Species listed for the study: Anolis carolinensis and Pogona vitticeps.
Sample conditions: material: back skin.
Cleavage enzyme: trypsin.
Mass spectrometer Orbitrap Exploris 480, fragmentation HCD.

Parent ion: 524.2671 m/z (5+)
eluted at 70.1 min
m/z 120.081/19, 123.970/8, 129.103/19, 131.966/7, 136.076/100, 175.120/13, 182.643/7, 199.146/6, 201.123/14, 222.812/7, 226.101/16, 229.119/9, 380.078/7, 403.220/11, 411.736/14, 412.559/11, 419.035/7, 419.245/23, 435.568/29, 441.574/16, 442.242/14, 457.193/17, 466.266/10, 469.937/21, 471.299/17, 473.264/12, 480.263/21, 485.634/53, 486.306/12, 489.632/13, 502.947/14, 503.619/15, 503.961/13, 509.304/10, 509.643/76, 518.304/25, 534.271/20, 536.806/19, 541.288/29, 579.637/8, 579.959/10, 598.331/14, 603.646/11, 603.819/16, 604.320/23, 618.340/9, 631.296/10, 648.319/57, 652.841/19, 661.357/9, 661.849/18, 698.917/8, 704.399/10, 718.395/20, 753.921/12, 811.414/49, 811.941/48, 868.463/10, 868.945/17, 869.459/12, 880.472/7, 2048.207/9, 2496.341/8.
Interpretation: RRSEVPPHIYSIADNAYNDMLR
Confidence in the match: 99%
Modifications: none
Molecular formula: C113H177N35O35S
Theoretical neutral mass: 2616.2867 Da
Precursor mass error: +4.7 ppm
Matched intensity: 44%
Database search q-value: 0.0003
Assignments: Imm-Y = 136.076, y1 = 175.120, int(SI) = 201.123, int(EV) = 229.119, b7-NH3 2+ = 403.220, b7 2+ = 411.736, b10 3+ = 412.559, y3 = 419.245, b11 3+ = 441.574, b8 2+ = 480.263, b13 3+ = 502.947, y4 = 534.271, b9 2+ = 536.806, b14 3+ = 541.288, b10 2+ = 618.340, y5-NH3 = 631.296, y5 = 648.319, b11-H2O 2+ = 652.841, b11 2+ = 661.849, b12 2+ = 718.395, b13 2+ = 753.921, b14 2+ = 811.414, b15 2+ = 868.463